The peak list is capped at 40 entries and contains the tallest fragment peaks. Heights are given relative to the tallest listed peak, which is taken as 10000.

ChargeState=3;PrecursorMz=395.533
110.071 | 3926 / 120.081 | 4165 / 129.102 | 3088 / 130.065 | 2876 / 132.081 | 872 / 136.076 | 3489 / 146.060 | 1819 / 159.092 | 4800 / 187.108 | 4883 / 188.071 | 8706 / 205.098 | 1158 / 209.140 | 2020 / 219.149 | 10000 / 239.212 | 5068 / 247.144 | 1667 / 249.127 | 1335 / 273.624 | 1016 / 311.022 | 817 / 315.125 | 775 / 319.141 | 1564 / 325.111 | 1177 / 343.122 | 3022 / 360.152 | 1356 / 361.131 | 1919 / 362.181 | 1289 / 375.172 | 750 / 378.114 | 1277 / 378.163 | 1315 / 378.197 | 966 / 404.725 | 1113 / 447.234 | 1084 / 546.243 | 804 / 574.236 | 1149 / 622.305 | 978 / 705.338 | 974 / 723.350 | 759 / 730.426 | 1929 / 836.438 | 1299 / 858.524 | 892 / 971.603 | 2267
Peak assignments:
imm. H 110.071
imm. W 159.092
y1+ 205.098
a2+ 209.140
b6++ 362.181
b8++ 447.234
b5+ 622.305
b6-H2O+ 705.338
b6+ 723.350
b7+ 836.438
Possible sequences:
1) HVNRDTLGSW | confident, 99%
Formula: C51H77N17O16; Theoretical neutral mass: 1183.5734 Da; Share of listed intensity explained: 20%; Backbone bonds with an ion: 5 of 9; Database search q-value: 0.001; Protein: Bifunctional polynucleotide phosphatase/kinase (PNKP, Q96T60); Residues: 393-402

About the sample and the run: Sample from Homo sapiens. Sample details: material: primary tumor tissue (large intestine); clinical group: colorectal adenocarcinoma; extract: HLA class I peptides (W6/32 immunoprecipitation). No enzymatic digestion preceded the measurement of these peptides. The mass spectrometer was Orbitrap Ascend.